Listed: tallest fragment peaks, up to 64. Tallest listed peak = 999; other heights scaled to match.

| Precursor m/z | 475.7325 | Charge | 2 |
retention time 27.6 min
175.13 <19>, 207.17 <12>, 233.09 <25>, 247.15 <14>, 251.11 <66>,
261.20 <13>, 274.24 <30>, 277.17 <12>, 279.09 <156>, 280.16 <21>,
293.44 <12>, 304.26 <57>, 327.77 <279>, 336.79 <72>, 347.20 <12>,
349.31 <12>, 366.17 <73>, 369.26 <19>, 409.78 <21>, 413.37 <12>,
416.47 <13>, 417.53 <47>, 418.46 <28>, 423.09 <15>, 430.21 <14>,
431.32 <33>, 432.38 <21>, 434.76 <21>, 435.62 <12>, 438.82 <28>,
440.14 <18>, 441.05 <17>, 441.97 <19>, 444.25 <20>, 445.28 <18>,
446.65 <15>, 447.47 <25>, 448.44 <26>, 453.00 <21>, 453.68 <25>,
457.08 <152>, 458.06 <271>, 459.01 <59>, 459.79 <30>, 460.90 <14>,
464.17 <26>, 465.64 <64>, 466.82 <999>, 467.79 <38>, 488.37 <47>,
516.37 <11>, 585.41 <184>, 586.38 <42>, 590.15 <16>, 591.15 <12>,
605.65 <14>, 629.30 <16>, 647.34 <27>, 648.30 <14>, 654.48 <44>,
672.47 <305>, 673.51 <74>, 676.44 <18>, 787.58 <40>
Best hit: YDSPAIER
Reliability: 99%
Runners-up: nothing close
PTMs: none
Molecular formula: C41H63N11O15
Intensity explained: 64%
Backbone bonds with an ion: 5 of 7
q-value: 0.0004
Protein: Beta-glucosidase (SAMN02745229_01025, A0A1M5WEZ6)
Organism: Butyrivibrio fibrisolvens
Observed mass: 949.450 Da
What each peak is: 251.11 [a2]; 279.09 [b2]; 304.26 [y2]; 327.77 [y6-H2O++]; 336.79 [y6++]; 366.17 [b3]; 466.82 [prec-H2O++]; 488.37 [y4]; 585.41 [y5]; 586.38 [y5 13C]; 647.34 [b6]; 648.30 [b6 13C]; 654.48 [y6-H2O]; 672.47 [y6]; 673.51 [y6 13C]; 787.58 [y7]

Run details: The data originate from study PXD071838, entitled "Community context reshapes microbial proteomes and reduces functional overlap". The protein sample was treated with trypsin for digestion. MS/MS fragmentation: CID. Fragment masses are of low resolution, good to about 0.5 m/z.